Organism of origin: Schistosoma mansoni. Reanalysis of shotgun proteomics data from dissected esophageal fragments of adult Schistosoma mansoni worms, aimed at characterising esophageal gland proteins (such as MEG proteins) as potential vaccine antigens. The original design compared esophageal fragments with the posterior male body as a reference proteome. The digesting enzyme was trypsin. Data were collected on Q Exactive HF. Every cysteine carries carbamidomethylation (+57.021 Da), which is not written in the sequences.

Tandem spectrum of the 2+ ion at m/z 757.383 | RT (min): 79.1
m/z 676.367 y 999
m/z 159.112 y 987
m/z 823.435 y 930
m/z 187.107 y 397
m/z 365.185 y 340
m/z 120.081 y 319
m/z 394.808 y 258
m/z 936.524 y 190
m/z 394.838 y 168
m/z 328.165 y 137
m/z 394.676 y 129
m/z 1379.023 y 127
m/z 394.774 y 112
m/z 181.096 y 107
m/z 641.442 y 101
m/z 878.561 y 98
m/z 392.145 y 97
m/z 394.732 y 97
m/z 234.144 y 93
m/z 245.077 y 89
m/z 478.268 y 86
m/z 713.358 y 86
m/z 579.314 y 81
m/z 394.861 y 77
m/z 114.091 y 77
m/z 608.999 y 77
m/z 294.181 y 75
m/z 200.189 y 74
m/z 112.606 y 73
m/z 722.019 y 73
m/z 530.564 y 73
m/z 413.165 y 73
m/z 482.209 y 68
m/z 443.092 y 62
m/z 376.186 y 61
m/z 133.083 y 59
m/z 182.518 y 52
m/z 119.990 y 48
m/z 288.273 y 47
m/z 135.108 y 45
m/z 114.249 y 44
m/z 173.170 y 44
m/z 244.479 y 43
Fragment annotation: 120.08 is imm. F | 159.11 is a2+ | 187.11 is b2+ | 234.14 is y2+ | 245.08 is int. ED | 365.19 is y3+ | 376.19 is int. DFL | 392.15 is int. EDF | 413.17 is b4-H2O+ | 478.27 is y4+ | 579.31 is y5+ | 676.37 is y6+ | 823.44 is y7+ | 936.52 is y8+
Ranked matches:
- SVEDFLFPTIMSK (prob. 99%)
Mods: none
Elemental formula: C70H108N14O21S
Intensity explained: 65%
Backbone bonds with an ion: 8 of 12
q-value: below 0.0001
Measured neutral mass: 1512.751 Da
Order not shown by the fragments: S1-V2, E3-F5, S12-K13